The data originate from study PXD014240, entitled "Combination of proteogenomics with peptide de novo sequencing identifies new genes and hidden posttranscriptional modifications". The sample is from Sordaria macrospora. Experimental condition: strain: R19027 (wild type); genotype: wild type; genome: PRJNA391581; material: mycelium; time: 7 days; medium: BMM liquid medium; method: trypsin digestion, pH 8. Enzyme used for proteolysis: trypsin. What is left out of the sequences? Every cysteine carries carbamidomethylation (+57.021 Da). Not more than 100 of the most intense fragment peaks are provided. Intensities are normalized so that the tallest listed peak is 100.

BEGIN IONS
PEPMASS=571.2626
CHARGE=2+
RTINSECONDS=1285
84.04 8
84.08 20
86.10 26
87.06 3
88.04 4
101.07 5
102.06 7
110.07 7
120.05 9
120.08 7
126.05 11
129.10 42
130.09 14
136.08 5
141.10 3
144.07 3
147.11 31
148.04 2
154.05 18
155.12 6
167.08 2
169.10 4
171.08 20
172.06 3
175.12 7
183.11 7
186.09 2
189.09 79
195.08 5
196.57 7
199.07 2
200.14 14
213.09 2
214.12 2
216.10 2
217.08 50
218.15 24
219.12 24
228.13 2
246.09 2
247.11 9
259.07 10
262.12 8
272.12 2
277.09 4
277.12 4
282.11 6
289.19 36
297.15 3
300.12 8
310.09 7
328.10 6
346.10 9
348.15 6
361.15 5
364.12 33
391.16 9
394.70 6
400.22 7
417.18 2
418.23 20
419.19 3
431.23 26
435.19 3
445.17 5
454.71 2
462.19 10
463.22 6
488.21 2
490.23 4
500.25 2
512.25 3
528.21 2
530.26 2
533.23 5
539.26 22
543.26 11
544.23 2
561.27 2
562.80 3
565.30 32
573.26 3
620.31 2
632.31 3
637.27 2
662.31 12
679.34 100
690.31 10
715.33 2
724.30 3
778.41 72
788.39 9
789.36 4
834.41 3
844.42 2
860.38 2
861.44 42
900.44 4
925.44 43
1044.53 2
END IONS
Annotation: {"84.04": "E-H2O immonium", "84.08": "K-NH3 immonium", "87.06": "N immonium", "102.06": "E immonium", "120.08": "F immonium", "129.10": "y1-H2O", "130.09": "y1-NH3", "147.11": "y1", "189.09": "a2", "199.07": "b2-H2O", "200.14": "y2-H2O", "214.12": "int(VN)", "217.08": "b2", "218.15": "y2", "219.12": "int(M(+15.99)V-CO)", "247.11": "int(M(+15.99)V)", "259.07": "int(EM(+15.99)-H2O)", "262.12": "int(NF)", "272.12": "int(EAA)", "277.09": "int(EM(+15.99))", "277.12": "int(FE)", "289.19": "y3", "300.12": "b3-CH4SO", "346.10": "b3-H2O", "348.15": "int(FEA)", "361.15": "int(M(+15.99)VN)", "364.12": "b3", "391.16": "int(NFE)", "400.22": "y4-H2O", "418.23": "y4", "419.19": "int(FEAA)", "431.23": "y8-CH4SO++", "445.17": "b4-H2O", "454.71": "y8-NH3++", "462.19": "int(NFEA)", "463.22": "y8++", "490.23": "int(VNFE)", "539.26": "prec-CH4SO++", "565.30": "y5", "662.31": "y6-NH3", "679.34": "y6", "724.30": "b6", "778.41": "y7", "861.44": "y8-CH4SO", "925.44": "y8"}
Best match: SEM(+15.99)VNFEAAK - secure
Mods: oxidation on M3; Molecular formula: C48H76N12O18S; Theoretical neutral mass: 1140.5121 Da; Mass error: -1.3 ppm; From protein: Coatomer subunit gamma (SMACR_05435, A0A8S8ZPL8); Protein's organism: Sordaria macrospora; Precursor neutral mass: 1140.511 Da; Order taken from the database: S1-E2